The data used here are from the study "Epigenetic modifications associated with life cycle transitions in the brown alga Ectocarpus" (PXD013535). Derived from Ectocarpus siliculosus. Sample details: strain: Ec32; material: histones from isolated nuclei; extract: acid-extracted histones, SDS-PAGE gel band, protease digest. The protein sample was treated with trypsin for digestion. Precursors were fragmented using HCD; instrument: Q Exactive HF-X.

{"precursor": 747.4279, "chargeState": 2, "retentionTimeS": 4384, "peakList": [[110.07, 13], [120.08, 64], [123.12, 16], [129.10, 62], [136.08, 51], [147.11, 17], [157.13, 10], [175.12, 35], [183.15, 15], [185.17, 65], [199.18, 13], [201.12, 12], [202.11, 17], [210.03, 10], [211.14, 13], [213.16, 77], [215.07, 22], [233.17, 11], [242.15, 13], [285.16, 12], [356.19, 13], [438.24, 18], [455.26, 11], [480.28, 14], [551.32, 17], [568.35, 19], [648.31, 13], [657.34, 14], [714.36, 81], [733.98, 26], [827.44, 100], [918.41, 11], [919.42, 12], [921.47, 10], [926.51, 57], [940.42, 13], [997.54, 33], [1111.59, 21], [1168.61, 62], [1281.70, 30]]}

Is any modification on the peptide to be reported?
Nope.

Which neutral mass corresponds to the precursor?
1492.841 Da, which is the difference m/z − 1.00728 multiplied by 2.

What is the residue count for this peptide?
Length: 14 residues.

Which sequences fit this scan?
1) VLLGNAVIGGYVYR (very high)

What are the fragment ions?
- y7, 827.44
- y6, 714.36
- b2, 213.16
- a2, 185.17
- y11, 1168.61
- y8, 926.51
- immonium Y, 136.08
- y1, 175.12
- y9, 997.54
- y12, 1281.70
- y10, 1111.59
- b6, 568.35
- b6-NH3, 551.32
- b5-NH3, 480.28
- y5, 657.34
- internal-LGNA, 356.19
- internal-LGN, 285.16

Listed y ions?
y1, y5, y6, y7, y8, y9, y10, y11 and y12.

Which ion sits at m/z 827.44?
m/z 827.44 = y7; the last 7 residues (IGGYVYR), charge 1+.

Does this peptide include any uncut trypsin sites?
Missed sites: 0.

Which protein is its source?
Glucose sorbosone dehydrogenase (Esi_0576_0011, D7G4P3), residues 477 to 490.